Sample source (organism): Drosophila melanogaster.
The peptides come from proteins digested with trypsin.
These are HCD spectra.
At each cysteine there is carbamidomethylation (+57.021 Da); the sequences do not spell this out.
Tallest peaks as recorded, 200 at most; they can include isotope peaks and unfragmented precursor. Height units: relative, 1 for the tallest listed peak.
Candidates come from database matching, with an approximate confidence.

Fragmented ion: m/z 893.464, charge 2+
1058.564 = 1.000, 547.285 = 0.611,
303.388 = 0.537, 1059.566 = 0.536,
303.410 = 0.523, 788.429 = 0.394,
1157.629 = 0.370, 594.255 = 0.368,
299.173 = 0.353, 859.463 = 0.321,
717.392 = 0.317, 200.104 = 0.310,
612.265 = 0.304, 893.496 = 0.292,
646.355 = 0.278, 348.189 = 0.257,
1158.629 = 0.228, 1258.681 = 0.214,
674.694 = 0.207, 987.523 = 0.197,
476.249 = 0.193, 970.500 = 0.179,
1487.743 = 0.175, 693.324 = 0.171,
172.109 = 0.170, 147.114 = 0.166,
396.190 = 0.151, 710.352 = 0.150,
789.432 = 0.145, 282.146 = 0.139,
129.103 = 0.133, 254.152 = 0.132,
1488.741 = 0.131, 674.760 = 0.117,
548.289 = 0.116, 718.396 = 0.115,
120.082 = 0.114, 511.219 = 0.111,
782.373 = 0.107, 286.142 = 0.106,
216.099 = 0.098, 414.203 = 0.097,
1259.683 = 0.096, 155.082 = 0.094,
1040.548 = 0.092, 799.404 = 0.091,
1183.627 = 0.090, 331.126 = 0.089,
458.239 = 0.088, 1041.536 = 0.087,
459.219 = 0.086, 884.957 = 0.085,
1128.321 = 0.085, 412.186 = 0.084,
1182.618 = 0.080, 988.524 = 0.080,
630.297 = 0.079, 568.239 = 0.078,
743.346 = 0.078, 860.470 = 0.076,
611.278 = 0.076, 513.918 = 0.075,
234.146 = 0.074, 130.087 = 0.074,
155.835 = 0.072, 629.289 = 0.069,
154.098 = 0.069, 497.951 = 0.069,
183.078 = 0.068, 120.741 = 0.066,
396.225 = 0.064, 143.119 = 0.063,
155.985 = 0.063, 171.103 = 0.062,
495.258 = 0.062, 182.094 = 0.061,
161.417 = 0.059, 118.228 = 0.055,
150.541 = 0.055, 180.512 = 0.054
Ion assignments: 147.114 [y1] | 234.146 [y2] | 348.189 [y3] | 476.249 [y4] | 547.285 [y5] | 646.355 [y6] | 717.392 [y7] | 788.429 [y8] | 859.463 [y9] | 987.523 [y10] | 1058.564 [y11] | 1157.629 [y12] | 1258.681 [y13] | 1487.743 [y15] | 200.104 [b2] | 299.173 [b3] | 414.203 [b4] | 629.289 [b6] | 799.404 [b8] | 129.103 [y1-H2O] | 130.087 [y1-NH3] | 458.239 [y4-H2O] | 459.219 [y4-NH3] | 970.500 [y10-NH3] | 1040.548 [y11-H2O] | 1041.536 [y11-NH3] | 182.094 [b2-H2O] | 183.078 [b2-NH3] | 282.146 [b3-NH3] | 396.190 [b4-H2O] | 511.219 [b5-NH3] | 611.278 [b6-H2O] | 612.265 [b6-NH3] | 710.352 [b7-H2O] | 782.373 [b8-NH3] | 172.109 [a2] | 884.957 [p-NH3(2+)] | 216.099 [int. NT] | 286.142 [int. AVD] | 331.126 [int. DNT] | 548.289 [y5 M+1] | 718.396 [y7 M+1] | 789.432 [y8 M+1] | 860.470 [y9 M+1] | 988.524 [y10 M+1] | 1059.566 [y11 M+1] | 1158.629 [y12 M+1] | 1259.683 [y13 M+1] | 1488.741 [y15 M+1]
Candidate sequences:
  QAVDNTVAQAAAVAQNSK (high)
Modified residues: none
Chemical formula: C73H124N24O28
Calculated mass: 1784.9017 Da
Matched intensity: 70%
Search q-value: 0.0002
Order not shown by the fragments: Q1-A2